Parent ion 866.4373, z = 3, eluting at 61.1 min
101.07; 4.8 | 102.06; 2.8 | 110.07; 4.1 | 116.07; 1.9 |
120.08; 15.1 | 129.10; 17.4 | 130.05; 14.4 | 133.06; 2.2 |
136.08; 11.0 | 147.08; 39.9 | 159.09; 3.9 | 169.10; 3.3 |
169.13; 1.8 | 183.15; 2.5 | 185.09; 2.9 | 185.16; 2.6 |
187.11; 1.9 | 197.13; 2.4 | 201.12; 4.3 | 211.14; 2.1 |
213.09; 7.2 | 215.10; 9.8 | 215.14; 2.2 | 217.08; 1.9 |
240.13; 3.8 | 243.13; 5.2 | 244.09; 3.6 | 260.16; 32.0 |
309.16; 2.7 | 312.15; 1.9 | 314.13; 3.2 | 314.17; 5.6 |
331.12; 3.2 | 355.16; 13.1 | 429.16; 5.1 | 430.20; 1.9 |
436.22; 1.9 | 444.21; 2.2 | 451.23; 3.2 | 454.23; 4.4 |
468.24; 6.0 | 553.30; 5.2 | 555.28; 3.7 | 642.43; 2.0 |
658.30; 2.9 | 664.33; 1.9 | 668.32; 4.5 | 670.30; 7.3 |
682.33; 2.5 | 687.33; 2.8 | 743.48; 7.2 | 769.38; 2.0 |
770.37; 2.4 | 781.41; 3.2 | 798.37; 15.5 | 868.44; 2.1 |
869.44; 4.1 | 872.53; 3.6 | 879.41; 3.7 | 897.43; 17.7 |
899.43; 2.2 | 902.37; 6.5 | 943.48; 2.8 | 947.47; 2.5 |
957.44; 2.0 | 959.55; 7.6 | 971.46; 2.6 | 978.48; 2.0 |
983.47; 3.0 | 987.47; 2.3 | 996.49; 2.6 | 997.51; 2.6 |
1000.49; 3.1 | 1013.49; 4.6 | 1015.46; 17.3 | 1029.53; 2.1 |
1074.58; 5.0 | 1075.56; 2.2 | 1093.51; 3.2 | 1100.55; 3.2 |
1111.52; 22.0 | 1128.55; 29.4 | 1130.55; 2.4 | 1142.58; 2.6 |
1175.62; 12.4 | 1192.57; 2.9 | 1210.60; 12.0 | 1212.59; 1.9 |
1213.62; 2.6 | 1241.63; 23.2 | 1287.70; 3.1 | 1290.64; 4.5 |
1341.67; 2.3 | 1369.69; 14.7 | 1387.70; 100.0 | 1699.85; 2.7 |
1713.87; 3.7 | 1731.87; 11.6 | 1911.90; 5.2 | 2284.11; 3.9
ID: VDVPAADLSDQVPDTDSETRIILQ
Estimated probability: 0.99
Other contenders: n/a
Mods: none
Elemental formula: C110H181N29O43
Error: +1.3 ppm
Matched intensity: 58%
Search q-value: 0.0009
Observed mass: 2596.290 Da
Stretches of unproven order: V1-D2, P4-A6, R20-I22
Fragment matches: immonium E (102.06); y1-NH3 (130.05); y1 (147.08); int PA (169.10); int VP-CO (169.13); int PD-CO (185.09); a2 (187.11); int VP (197.13); int LS (201.12); int PD (213.09); b2 (215.10); int DT (217.08); int PAA (240.13); y2-NH3 (243.13); int DQ (244.09); y2 (260.16); int DVP (312.15); int PDT (314.13); b3 (314.17); int SDQ (331.12); int PAAD (355.16); int PDTD (429.16); int LSDQ (444.21); int PAADL (468.24); b6 (553.30); int PAADLS (555.28); y5 (642.43); b7 (668.32); y6 (743.48); b8 (781.41); b9 (868.44); y7 (872.53); y8 (959.55); b10 (983.47); y9 (1074.58); b11-H2O (1093.51); b11 (1111.52); y21^2+ (1142.58); y10 (1175.62); b12-H2O (1192.57); b12 (1210.60); y11 (1290.64); y12-H2O (1369.69); y12 (1387.70); y21 (2284.11)

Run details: Sample: Mus musculus. The study asks whether raised plasma GLP-1 and PYY after bariatric surgery come from changes in gut hormone production. Peptides were profiled in stomach, intestinal regions and pancreas of mice after vertical sleeve gastrectomy or sham surgery. Sample conditions: extract: 80% acetonitrile supernatant, HLB solid phase extraction, reduced and alkylated peptides. A protease was not used on the sample before the peptides were measured. MS/MS acquired on Q Exactive.